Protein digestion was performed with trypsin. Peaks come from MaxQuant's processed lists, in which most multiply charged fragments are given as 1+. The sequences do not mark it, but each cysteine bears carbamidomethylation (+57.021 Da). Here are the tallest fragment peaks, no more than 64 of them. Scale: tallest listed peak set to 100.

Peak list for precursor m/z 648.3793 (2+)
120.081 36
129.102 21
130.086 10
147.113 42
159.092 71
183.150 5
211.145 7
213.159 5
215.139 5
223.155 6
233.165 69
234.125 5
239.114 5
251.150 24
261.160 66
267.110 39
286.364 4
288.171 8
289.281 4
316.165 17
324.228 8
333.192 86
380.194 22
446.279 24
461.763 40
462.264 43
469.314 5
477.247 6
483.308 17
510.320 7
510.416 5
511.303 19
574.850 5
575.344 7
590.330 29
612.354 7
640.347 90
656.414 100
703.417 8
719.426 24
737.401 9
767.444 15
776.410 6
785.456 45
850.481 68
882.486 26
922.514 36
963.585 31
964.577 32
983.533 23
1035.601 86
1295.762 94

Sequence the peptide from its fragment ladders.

The precursor ion at m/z 648.3793 carries charge 2+, so its neutral mass is 1294.744 Da.

y ions: C-terminus first, starting mass water plus a proton (19.018):
y1 147.113: +128.095 = K
y2 333.192: +186.079 = W
y3 446.279: +113.087 = L/I
y5 656.414: +210.135 = a gap (could be L/I + P, in either order)
y6 785.456: +129.042 = E
y7 922.514: +137.058 = H
y8 1035.601: +113.087 = L/I
MH+ - last y ion: 260.15 = a gap (could be F + L/I, in either order)

In the b series, reading runs from the N-terminus and begins at a proton (1.007):
b2 261.160: +260.153 = a gap (could be F + L/I, in either order)
b4 511.303: +250.143 = a gap (could be H + L/I, in either order)
b5 640.347: +129.044 = E
b6 737.401: +97.054 = P
b7 850.481: +113.080 = L/I
What remains between the final b ion and the whole peptide (MH+, less water)? 427.26 = an unassigned stretch

Sequence with mass gaps: (260.153 Da)LHEPLLWK. Mass does not tell L from I, so L stands for either.

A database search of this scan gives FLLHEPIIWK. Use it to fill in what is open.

FL accounts for the 260.153 gap (calc. 260.152).
The peptide's calculated mass is 1294.744 Da.

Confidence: firm
Fragment assignments: 147.11 [y1]; 333.19 [y2]; 446.28 [y3]; 656.41 [y5]; 785.46 [y6]; 922.51 [y7]; 461.76 [y7 2+]; 1035.60 [y8]; 574.85 [y9 2+]; 261.16 [b2]; 511.30 [b4]; 640.35 [b5]; 737.40 [b6]; 850.48 [b7]; 129.10 [y1-H2O]; 130.09 [y1-NH3]; 316.17 [y2-NH3]; 767.44 [y6-H2O]; 233.17 [a2]; 483.31 [a4]; 612.35 [a5]; 1295.76 [precursor]; 183.15 [internal-PI-CO]; 211.15 [internal-PI]; 223.16 [internal-LH-CO]; 239.11 [internal-HE-CO]; 251.15 [internal-LH]; 267.11 [internal-HE]; 324.23 [internal-PII]; 380.19 [internal-LHE]; 477.25 [internal-LHEP]; 120.08 [immonium F]; 159.09 [immonium W]; 462.26 [y7 2+ M+1]